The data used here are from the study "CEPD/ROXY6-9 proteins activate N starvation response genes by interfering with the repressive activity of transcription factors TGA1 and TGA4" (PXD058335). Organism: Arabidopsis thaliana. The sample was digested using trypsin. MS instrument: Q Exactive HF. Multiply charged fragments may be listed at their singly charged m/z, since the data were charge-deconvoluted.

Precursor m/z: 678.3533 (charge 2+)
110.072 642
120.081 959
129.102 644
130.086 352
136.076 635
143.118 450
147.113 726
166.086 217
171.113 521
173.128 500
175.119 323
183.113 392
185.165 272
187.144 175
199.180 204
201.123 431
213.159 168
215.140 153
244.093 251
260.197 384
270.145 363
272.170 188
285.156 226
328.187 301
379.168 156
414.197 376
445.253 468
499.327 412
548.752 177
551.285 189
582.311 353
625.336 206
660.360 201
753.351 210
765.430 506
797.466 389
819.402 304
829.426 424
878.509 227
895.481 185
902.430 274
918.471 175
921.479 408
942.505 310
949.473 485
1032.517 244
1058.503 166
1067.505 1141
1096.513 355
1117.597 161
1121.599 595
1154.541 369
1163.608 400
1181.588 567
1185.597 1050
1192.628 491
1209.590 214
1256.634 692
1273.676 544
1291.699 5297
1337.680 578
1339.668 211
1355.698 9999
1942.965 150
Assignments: nothing assigned
Peptide: unassigned